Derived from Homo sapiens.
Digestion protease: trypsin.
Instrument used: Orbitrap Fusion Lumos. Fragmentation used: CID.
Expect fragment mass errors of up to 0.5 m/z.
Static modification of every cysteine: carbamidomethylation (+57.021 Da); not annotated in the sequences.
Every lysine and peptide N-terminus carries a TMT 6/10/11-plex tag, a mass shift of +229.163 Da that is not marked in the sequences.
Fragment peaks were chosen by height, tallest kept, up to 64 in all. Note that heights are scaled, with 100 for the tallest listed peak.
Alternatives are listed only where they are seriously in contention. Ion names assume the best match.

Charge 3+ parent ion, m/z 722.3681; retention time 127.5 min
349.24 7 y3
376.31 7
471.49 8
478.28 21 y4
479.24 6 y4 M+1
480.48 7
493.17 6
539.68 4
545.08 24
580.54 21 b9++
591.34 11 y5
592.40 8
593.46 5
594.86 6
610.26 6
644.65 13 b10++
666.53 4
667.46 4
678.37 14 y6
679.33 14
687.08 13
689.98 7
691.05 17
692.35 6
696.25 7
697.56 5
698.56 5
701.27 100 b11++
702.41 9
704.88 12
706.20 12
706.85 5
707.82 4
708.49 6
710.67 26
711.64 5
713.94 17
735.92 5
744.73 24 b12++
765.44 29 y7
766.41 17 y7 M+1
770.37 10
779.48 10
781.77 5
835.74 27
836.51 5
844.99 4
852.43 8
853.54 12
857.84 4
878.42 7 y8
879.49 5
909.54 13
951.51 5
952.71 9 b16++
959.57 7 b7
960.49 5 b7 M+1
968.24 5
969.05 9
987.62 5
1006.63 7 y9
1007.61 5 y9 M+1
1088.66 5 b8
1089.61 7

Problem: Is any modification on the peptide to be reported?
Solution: No modifications to list.

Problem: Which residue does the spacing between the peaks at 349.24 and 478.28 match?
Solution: Observed 129.04, residue mass 129.04, matched to glutamate (E).

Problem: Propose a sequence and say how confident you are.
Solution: TQGQDSLEAQLSSLESSR
Match confidence: almost certain, 99%

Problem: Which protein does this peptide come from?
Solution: Histone-lysine N-methyltransferase 2A (KMT2A, Q03164), residues 2791 to 2808.

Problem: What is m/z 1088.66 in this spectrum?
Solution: m/z 1088.66 is b8: the first 8 residues (TQGQDSLE), charge 1+.

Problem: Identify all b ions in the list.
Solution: b7, b8, b9, b10, b11, b12 and b16.